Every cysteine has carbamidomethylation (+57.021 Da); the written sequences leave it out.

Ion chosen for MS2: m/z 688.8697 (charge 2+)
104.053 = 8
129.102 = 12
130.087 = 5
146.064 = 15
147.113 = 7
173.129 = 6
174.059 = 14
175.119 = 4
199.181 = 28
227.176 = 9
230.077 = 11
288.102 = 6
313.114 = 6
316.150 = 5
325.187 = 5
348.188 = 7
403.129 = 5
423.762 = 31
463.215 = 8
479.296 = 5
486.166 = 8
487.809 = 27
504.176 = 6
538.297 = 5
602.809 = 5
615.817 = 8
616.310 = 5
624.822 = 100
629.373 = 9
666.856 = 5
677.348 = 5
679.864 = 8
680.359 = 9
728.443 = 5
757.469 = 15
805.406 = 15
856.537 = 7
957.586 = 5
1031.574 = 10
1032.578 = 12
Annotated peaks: 147.113 = y1, 487.809 = y8(2+), 174.059 = b1, 288.102 = b2, 403.129 = b3, 504.176 = b4, 615.817 = b10(2+), 129.102 = y1-18, 130.087 = y1-17, 757.469 = y6-17, 856.537 = y7-17, 957.586 = y8-17, 479.296 = y8-17(2+), 486.166 = b4-18, 146.064 = a1, 679.864 = p-18(2+), 680.359 = p-17(2+), 316.150 = int DTV, 104.053 = Imm-M
Sequences that fit:
#1 [+42.0106]-MNDTVTIRTRK | more likely than not
#2 [+42.0106]-MNDTVTLRTRK | less likely
Mass alone cannot separate the I and L versions.
Precursor neutral mass: 1375.725 Da

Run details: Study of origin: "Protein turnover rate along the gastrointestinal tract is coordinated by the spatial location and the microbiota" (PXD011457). The material is from Mus musculus. Conditions of this sample: fraction: SAX fraction pH 11. Protease: trypsin. Frag. method: HCD.